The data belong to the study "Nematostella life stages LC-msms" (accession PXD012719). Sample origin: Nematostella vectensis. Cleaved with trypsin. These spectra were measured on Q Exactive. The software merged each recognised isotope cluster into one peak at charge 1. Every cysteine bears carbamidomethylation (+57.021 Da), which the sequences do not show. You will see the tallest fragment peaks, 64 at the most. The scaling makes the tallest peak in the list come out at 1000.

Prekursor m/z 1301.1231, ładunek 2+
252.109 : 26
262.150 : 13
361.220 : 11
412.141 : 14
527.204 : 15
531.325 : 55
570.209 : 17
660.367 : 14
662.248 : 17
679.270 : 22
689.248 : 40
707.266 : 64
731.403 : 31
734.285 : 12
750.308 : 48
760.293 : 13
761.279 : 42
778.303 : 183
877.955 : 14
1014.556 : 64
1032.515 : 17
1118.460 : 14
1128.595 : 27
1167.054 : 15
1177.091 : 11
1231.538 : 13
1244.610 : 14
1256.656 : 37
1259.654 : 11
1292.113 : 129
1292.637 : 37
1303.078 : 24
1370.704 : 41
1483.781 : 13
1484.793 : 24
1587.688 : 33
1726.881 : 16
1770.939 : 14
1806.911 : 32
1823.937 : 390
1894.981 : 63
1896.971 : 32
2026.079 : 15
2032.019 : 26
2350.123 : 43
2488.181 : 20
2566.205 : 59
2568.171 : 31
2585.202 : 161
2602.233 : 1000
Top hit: NHCGTHAPGWLNGANPSVAEGIVSR - confident
Mods: only the fixed ones
Formula: C110H169N37O35S
Explained intensity: 50%
Bonds covered: 16 of 24
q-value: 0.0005
Labelled peaks:
ion	m/z
b(2)	252.11
y(2)	262.15
y(3)	361.22
b(3)	412.14
y(5)	531.33
b(5)	570.21
y(6)	660.37
a(6)	679.27
b(6)-H2O	689.25
b(6)	707.27
y(7)	731.40
a(7)	750.31
b(7)-H2O	760.29
b(7)-NH3	761.28
b(7)	778.30
y(10)	1014.56
b(10)	1118.46
y(11)	1128.60
y(23)-NH3(2+)	1167.05
b(11)	1231.54
y(13)	1256.66
precursor-H2O(2+)	1292.11
y(14)	1370.70
y(15)	1483.78
b(15)	1587.69
y(17)	1726.88
y(18)-NH3	1806.91
y(18)	1823.94
y(19)	1894.98
y(20)	2032.02
y(23)	2350.12